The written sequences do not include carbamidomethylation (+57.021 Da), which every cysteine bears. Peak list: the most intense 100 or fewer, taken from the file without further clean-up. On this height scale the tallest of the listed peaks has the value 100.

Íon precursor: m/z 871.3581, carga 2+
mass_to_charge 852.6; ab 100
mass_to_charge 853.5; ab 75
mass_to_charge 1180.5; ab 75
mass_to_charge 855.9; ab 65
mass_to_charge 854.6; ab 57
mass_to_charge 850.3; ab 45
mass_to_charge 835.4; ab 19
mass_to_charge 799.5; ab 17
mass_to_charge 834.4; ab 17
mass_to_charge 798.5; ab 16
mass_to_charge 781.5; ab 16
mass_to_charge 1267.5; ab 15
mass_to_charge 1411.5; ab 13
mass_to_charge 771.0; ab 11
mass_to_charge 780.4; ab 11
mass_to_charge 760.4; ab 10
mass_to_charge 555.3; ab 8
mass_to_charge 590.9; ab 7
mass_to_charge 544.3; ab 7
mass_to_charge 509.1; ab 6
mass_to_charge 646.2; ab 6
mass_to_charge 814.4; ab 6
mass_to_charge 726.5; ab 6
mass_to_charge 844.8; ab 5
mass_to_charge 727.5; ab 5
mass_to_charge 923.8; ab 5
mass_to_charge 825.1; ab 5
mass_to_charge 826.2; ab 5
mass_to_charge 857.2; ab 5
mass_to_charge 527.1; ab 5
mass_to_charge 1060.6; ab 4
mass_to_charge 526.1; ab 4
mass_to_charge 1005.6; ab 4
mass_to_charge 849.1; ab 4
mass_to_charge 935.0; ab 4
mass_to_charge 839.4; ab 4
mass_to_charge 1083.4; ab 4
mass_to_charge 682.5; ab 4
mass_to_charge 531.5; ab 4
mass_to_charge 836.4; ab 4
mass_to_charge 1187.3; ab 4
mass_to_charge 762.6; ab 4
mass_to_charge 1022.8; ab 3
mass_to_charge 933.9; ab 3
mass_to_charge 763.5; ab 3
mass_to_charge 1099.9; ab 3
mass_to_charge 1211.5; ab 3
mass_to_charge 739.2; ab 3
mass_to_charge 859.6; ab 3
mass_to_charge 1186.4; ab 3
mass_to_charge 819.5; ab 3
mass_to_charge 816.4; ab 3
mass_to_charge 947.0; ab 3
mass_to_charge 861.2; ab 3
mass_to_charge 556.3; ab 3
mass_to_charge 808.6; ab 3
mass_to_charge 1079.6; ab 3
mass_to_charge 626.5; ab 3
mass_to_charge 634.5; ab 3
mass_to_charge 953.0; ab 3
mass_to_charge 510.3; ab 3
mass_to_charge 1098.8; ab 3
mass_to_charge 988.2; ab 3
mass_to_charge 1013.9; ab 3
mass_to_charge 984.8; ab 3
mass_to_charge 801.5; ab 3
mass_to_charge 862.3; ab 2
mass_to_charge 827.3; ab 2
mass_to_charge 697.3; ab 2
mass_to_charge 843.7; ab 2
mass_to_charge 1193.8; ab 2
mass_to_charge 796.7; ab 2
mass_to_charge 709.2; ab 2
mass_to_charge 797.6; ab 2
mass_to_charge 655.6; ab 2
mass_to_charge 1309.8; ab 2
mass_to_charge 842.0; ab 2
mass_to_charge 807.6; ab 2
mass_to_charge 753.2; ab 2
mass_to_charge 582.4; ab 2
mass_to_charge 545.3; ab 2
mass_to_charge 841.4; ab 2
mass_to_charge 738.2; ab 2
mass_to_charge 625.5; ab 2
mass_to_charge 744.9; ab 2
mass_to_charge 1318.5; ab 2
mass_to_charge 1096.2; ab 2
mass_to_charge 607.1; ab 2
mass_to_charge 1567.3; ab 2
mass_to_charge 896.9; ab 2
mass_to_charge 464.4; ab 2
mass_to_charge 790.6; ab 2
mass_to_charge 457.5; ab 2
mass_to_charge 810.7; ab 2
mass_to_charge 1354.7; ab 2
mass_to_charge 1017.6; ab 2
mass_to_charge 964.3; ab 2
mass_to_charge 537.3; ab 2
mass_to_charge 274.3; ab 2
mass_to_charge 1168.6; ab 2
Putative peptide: NSEGSSPCYNDDQIR - 99%
PTMs: only the fixed ones
Bonds covered: 9 of 14
Species: Saccharomyces cerevisiae
Order not fixed by the main ion series: G4-S5, C8-Y9, D12-R15
Labelled peaks: y9 = 1180.5; y10 = 1267.5; y12 = 1411.5; y13^2+ = 771.0; y6 = 760.4; y9^2+ = 590.9; b6-H2O = 544.3; y5 = 646.2; y14^2+ = 814.4; y8 = 1083.4; b11 = 1211.5; b6-H2O isotope = 545.3; b9-H2O = 964.3

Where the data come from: Sample origin: Saccharomyces cerevisiae. Virgin G1 cells cell-surface biotinylated, one synchronized cycle with stable-isotope amino acid labelling of new proteins; mothers and daughters separated; proteins fractionated (24 fractions) and analysed by LC-MS/MS on LTQ Orbitrap. Experimental condition: run type: fraction series; material: daughter cells; time: one synchronized cell cycle from virgin G1 cells; fraction: 2. Cleaved with trypsin. Acquired on LTQ Orbitrap. Fragment masses are of low resolution, good to about 0.5 m/z.